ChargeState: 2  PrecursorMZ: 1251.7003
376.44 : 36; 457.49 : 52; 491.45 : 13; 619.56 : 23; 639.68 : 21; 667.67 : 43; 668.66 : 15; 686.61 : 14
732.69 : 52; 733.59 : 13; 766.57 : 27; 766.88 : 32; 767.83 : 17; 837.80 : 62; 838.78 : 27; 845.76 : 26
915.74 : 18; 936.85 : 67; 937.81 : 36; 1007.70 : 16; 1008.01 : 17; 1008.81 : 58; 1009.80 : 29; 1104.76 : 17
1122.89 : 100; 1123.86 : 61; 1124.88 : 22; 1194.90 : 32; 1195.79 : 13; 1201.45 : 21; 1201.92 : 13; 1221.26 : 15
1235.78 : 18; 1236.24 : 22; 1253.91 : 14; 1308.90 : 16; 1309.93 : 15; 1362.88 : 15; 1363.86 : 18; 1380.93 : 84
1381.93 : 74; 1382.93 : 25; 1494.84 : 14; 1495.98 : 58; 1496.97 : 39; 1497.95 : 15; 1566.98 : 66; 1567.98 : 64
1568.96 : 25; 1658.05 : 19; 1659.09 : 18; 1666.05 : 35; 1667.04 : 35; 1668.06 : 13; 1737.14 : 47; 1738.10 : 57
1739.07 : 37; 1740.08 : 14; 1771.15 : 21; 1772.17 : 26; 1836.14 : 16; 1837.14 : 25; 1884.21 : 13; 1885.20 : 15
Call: [+229.1629]-VQPIVAVADEGWYILQN[+0.9840]K[+229.1629]
Reliability: good, 95%
Other candidates: none in contention
Mods: a TMT 6/10/11-plex tag on the N-terminus, deamidation on N17 and a TMT 6/10/11-plex tag on K18; Elemental formula: C111[13C]8H186N24[15N]2O32; Cleavages seen: 14 of 17; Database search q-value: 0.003; Observed mass: 2501.386 Da; Order not fixed by the main ion series: V1-Q2, P3-I4, E10-G11
Fragment annotation:
| m/z | ion |
|---|---|
| 376.44 | y1 |
| 491.45 | y2 |
| 619.56 | y3 |
| 732.69 | y4 |
| 845.76 | y5 |
| 1008.81 | y6 |
| 1194.90 | y7 |
| 1380.93 | y9 |
| 1495.98 | y10 |
| 1566.98 | y11 |
| 1666.05 | y12 |
| 1737.14 | y13 |
| 1836.14 | y14 |
| 457.49 | b2 |
| 667.67 | b4 |
| 766.88 | b5 |
| 837.80 | b6 |
| 936.85 | b7 |
| 1008.01 | b8 |
| 1122.89 | b9 |
| 1308.90 | b11 |
| 1658.05 | b13 |
| 1771.15 | b14 |
| 1884.21 | b15 |
| 1362.88 | y9-H2O |
| 1363.86 | y9-NH3 |
| 639.68 | a4 |
| 668.66 | b4 iso1 |
| 733.59 | y4 iso1 |
| 767.83 | b5 iso1 |
| 838.78 | b6 iso1 |
| 937.81 | b7 iso1 |
| 1009.80 | y6 iso1 |
| 1123.86 | b9 iso1 |
| 1195.79 | y7 iso1 |
| 1309.93 | b11 iso1 |
| 1381.93 | y9 iso1 |
| 1496.97 | y10 iso1 |
| 1567.98 | y11 iso1 |
| 1659.09 | b13 iso1 |
| 1667.04 | y12 iso1 |
| 1738.10 | y13 iso1 |
| 1772.17 | b14 iso1 |
| 1885.20 | b15 iso1 |

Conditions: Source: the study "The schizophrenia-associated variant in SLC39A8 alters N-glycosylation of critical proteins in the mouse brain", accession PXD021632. The study asks whether the schizophrenia-associated A391T variant of the manganese transporter SLC39A8 changes protein N-glycosylation in the brain, using homozygous knock-in mice compared with wild type. Cortex N-glycopeptides from several mice were enriched, TMT-labelled, pooled and fractionated by high-pH reversed phase. These runs are fractions of one multiplexed pool. Conditions of this sample: organism: Mus musculus; material: cerebral cortex; time: adult; extract: N-glycopeptides (HILIC and multi-lectin enrichment, PNGase F deglycosylated); fraction: 11. The enzyme used for digestion was trypsin. The instrument in this experiment was Orbitrap Fusion Lumos; ions were fragmented by CID. Fragment masses are of low resolution, good to about 0.5 m/z.